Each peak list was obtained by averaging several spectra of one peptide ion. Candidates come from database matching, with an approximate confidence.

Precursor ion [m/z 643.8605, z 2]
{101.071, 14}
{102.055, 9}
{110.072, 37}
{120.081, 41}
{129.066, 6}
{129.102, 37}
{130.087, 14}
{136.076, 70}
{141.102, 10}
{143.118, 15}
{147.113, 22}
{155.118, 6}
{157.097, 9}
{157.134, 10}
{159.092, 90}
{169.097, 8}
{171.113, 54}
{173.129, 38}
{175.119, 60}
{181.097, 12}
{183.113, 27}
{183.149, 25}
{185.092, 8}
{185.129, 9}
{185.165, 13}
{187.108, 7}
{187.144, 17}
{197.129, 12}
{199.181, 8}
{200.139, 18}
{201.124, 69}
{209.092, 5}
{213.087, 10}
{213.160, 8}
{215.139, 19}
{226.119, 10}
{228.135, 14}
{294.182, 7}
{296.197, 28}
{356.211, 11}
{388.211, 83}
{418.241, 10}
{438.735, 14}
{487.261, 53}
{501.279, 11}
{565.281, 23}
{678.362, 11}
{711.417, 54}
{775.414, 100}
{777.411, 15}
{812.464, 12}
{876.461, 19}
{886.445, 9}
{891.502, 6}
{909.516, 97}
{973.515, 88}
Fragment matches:
y1 +R	175.119
y4 +SGV	418.241
y5 +M(ox)	565.281
y6 +I	678.362
y7 +P	775.414
y7^2	388.211
y8 +T	876.461
y8^2	438.735
y9 +P	973.515
y9^2	487.261
b2 +IS	201.124
y5-CH4SO	501.279
y7-CH4SO	711.417
y7-CH4SO^2	356.211
y8-CH4SO	812.464
y9-CH4SO	909.516
b2-H2O	183.113
b3-H2O	296.197
a2	173.129
GV-CO internal	129.102
GV internal	157.097
Proposed sequence: ISLPTPIM(ox)SGVR
Chance of being right: 99%
PTMs: oxidation on M8
Stretches of unproven order: I1-S2, S9-V11

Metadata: Material from Escherichia coli was analysed. Precursors were fragmented using HCD.